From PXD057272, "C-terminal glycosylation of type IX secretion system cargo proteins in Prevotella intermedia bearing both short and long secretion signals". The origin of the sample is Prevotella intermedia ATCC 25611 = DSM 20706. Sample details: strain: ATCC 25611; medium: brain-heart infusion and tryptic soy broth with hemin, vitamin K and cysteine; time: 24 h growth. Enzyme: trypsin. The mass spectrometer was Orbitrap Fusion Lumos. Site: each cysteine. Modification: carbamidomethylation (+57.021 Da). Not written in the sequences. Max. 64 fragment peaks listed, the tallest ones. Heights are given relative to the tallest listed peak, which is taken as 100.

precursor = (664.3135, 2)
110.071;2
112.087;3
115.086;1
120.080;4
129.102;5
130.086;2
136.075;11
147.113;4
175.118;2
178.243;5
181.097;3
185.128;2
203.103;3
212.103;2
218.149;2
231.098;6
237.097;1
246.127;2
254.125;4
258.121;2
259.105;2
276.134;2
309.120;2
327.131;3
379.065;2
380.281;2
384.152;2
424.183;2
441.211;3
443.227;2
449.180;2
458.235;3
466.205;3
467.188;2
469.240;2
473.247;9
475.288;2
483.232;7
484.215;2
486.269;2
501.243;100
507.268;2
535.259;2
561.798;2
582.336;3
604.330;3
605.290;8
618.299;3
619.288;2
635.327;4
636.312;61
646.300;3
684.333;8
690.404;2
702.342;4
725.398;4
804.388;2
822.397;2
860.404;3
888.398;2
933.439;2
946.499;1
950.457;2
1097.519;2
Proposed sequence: TEFQW(+31.99)ENTIK
Reliability: about even
Neutral mass: 1326.612 Da
Peak labels: imm. F = 120.080, y1-H2O = 129.102, y1-NH3 = 130.086, y1 = 147.113, a2 = 203.103, b2 = 231.098, y4 = 475.288, y5 = 604.330, y6-H2O = 804.388, y6 = 822.397, y7-NH3 = 933.439, y7 = 950.457, y8 = 1097.519